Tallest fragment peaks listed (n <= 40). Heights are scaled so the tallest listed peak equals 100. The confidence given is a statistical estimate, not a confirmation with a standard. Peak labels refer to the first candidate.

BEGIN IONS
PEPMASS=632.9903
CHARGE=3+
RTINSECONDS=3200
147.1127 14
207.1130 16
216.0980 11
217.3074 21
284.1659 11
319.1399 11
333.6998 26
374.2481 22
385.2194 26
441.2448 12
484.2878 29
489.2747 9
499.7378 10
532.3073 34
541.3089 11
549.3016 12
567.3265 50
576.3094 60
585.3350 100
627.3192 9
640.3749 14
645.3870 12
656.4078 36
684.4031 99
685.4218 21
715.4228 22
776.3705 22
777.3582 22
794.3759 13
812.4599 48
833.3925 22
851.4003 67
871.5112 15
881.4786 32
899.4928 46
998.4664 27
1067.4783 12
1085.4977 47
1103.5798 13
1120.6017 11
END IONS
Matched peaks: y(1) +K (147.1127), y(3) +RA (374.2481), y(4) +D (489.2747), y(5) +S (576.3094), y(6) +W[+31.9898] (794.3759), y(7) +G (851.4003), y(8) +F (998.4664), y(8)(2+) (499.7378), y(9) +S (1085.4977), b(3) +RLD (385.2194), b(4) +V (484.2878), b(5) +T (585.3350), b(6) +V (684.4031), b(7) +Q (812.4599), b(8) +S (899.4928), b(10) +FG (1103.5798), y(6)-H2O (776.3705), y(6)-NH3 (777.3582), y(7)-H2O (833.3925), b(5)-H2O (567.3265), b(5)-H2O(2+) (284.1659), b(6)-H2O(2+) (333.6998), b(8)-H2O (881.4786), b(8)-H2O(2+) (441.2448), a(6) (656.4078), precursor-NH3(3+) (627.3192), internal QS (216.0980)
First choice: RLDVTVQSFGW[+31.9898]SDRAK (90%)
PTMs: dioxidation on W11 | Mass error: +0.1 ppm | Intensity explained: 81% | Bonds covered: 12 of 15

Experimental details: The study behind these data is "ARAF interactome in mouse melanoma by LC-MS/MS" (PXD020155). Derived from Mus musculus. Conditions of this sample: strain: NRAS-mutated mouse melanoma cells; material: cultured melanoma cells; medium: HAM F-12 with 10% fetal bovine serum; extract: anti-ARAF immunoprecipitation, on-bead tryptic digest. Peptides were generated by digestion with trypsin. Recorded with HCD fragmentation (instrument: Q Exactive HF-X).